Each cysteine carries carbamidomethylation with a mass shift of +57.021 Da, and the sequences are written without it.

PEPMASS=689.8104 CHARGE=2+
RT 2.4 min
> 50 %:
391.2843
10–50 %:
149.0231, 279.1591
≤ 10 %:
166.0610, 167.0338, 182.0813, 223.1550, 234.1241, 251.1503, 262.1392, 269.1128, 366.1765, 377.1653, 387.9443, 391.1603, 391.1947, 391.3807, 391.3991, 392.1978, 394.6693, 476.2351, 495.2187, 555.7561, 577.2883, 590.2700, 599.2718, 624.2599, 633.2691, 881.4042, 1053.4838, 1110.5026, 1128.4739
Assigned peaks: y1 +Y at 182.08; y2 +S at 269.11; y10 at 1128.47; y11 2+ +H at 633.27; b2 +LH at 251.15; b3 +D at 366.18; b4 +E at 495.22; b7 +KEE at 881.40; b9 +TA at 1053.48; b10 +G at 1110.50; b10 2+ at 555.76; b11 2+ +S at 599.27; y11-H2O 2+ at 624.26; b11-H2O 2+ at 590.27; a2 at 223.16
Possible identities:
1. LHDEKEETAGSY (prob. 99%)
Chemical formula: C58H87N15O24
Monoisotopic mass: 1377.6048 Da
Taxon: Homo sapiens

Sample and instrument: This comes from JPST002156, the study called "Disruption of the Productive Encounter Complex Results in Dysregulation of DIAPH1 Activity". This sample is of Homo sapiens origin. Proteins were digested with trypsin. Spectra from LTQ Orbitrap Velos, fragmentation method HCD.